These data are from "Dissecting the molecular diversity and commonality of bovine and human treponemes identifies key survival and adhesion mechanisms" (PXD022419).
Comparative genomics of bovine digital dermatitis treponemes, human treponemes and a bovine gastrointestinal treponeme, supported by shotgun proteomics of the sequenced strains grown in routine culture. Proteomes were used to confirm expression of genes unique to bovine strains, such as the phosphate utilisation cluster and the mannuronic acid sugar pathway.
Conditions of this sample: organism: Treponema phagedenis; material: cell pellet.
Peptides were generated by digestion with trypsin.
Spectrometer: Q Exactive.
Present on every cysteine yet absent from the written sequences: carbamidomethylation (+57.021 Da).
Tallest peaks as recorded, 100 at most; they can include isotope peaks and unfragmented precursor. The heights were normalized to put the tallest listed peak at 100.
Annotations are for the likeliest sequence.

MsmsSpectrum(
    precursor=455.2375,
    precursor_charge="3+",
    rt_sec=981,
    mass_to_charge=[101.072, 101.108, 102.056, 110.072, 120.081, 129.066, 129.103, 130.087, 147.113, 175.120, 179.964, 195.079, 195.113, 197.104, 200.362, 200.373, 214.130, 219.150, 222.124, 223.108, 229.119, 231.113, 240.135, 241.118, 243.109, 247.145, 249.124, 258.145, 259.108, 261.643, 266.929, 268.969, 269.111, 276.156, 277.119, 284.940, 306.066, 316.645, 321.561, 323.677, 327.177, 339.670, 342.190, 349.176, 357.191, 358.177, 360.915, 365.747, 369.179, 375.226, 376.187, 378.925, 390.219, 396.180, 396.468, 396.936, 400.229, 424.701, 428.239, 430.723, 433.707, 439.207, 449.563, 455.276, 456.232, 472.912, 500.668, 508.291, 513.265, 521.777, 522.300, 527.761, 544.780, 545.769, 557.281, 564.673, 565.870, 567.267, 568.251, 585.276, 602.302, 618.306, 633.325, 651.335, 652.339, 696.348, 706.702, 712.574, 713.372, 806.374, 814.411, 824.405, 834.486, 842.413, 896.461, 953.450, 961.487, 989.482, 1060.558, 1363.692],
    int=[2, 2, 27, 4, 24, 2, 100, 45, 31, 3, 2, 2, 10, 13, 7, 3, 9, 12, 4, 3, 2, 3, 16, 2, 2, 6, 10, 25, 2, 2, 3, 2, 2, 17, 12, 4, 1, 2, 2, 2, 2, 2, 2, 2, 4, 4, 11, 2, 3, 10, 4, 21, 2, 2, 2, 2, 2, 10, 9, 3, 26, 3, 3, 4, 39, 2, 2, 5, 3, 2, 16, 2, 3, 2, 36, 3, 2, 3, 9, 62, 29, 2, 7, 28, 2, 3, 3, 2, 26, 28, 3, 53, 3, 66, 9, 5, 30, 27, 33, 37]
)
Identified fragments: [(129.10, "y1-H2O"), (842.41, "b7"), (585.28, "b5"), (824.41, "b7-H2O"), (130.09, "y1-NH3"), (1363.69, "precursor"), (557.28, "a5"), (147.11, "y1"), (961.49, "a8"), (651.34, "y5"), (102.06, "immonium E"), (989.48, "b8"), (713.37, "b6"), (258.15, "y2-H2O"), (120.08, "immonium F"), (276.16, "y2"), (522.30, "y4"), (197.10, "b2-NH3"), (277.12, "EF internal"), (219.15, "FV-CO internal"), (375.23, "y3"), (249.12, "EF-CO internal"), (568.25, "b5-NH3"), (214.13, "b2"), (633.33, "y5-H2O"), (247.15, "FV internal"), (376.19, "EFV internal"), (357.19, "b6 2+"), (358.18, "EFV-H2O internal"), (439.21, "b4-NH3"), (449.56, "precursor-NH3 3+"), (696.35, "b6-NH3"), (544.78, "b9 2+"), (567.27, "b5-H2O"), (342.19, "b3"), (259.11, "EF-H2O internal"), (229.12, "VE internal"), (390.22, "y6 2+"), (101.11, "immonium K"), (652.34, "y5 isotope"), (243.11, "QN internal"), (101.07, "immonium Q")]
Hits:
1. GRQNEKEFVEK, secure, 99%
Formula: C58H94N18O20 | Mass error: +1.1 ppm | Residues the ladder does not order: G1-R2, N4-E5